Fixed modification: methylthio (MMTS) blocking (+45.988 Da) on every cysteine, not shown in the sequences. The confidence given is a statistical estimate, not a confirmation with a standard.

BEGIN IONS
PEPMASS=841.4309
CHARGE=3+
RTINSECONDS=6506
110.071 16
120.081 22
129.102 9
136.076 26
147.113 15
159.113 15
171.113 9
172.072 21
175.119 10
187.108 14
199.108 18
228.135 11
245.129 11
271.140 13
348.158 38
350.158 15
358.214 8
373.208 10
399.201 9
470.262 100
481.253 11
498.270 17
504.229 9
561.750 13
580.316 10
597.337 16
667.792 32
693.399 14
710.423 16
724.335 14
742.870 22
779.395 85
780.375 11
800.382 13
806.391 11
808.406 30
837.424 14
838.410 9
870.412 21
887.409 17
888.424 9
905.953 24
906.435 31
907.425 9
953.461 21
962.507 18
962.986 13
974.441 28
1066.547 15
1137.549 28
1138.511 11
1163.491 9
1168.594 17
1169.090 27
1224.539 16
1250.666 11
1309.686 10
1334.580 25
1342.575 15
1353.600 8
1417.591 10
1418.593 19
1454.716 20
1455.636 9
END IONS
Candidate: VSPDTVLHLLLPDDHGYQEAFR
Est. probability: 90%
Theoretical neutral mass: 2521.2601 Da; Share of listed intensity explained: 40%; Bond coverage: 11 of 21; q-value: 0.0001; Order taken from the database: P3-V6, P12-D13, G16-F21
Fragment annotation: 175.119 = y_1 +R, 870.412 = y_7, 504.229 = y_8++ +H, 561.750 = y_9++ +D, 1334.580 = y_11 +PD, 667.792 = y_11++, 724.335 = y_12++ +L, 837.424 = y_14++ +LL, 905.953 = y_15++ +H, 962.507 = y_16++ +L, 1168.594 = y_20++, 779.395 = y_20+++, 808.406 = y_21+++ +S, 187.108 = b_2 +VS, 159.113 = a_2, 348.158 = internal EAF, 110.071 = imm(H), 120.081 = imm(F), 136.076 = imm(Y), 1169.090 = y_20++ 13C
Apparently also in the isolation window: GNVQVVIPFLTESYSSSQDPPEK (3+, m/z 841.09): 147.113 = y_1, 172.072 = b_2, 271.140 = b_3, 373.208 = y_3, 399.201 = b_4, 470.262 = y_4, 498.270 = b_5, 597.337 = b_6, 710.423 = b_7, 800.382 = y_7, 887.409 = y_8, 974.441 = y_9, 1224.539 = y_11

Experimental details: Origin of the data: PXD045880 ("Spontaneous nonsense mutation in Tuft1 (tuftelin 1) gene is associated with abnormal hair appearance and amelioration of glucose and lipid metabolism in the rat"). Sample source (organism): Rattus norvegicus. Experimental condition: strain: BXH6 recombinant inbred; material: liver; genotype: Tuft1 nonsense mutant. Proteolytic enzyme: trypsin. Fragmentation by HCD; spectra measured on Orbitrap Exploris 480.